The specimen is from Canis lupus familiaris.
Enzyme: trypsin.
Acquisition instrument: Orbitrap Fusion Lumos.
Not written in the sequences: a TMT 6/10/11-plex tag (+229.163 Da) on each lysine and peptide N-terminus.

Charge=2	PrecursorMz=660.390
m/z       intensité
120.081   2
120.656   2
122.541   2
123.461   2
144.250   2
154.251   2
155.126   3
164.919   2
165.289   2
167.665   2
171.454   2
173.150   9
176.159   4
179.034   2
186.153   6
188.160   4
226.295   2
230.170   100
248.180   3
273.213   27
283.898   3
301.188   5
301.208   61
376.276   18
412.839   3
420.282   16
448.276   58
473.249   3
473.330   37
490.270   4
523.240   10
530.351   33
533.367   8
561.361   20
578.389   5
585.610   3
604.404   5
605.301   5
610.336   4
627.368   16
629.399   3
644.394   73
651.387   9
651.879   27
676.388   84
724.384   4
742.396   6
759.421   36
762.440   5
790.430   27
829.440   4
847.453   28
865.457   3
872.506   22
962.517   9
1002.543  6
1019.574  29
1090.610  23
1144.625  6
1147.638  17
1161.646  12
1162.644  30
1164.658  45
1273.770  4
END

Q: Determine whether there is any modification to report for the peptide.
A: No, there is none to report.

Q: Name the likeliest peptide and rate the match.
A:
* AFLDNGPK (99%)

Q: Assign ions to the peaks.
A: imm(F) = 120.08; tag ion = 230.17; a1 = 273.21; b1 = 301.21; y1 = 376.28; a2 = 420.28; b2 = 448.28; y2 = 473.33; y3 = 530.35; a3 = 533.37; b3 = 561.36; y4-NH3 = 627.37; y4 = 644.39; precursor-H2O^2+ = 651.39; precursor-NH3^2+ = 651.88; b4 = 676.39; y5-NH3 = 742.40; y5 = 759.42; a5 = 762.44; b5 = 790.43; b6-H2O = 829.44; b6 = 847.45; y6 = 872.51; y7-NH3 = 1002.54; y7 = 1019.57

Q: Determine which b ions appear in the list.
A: b1, b2, b3, b4, b5 and b6.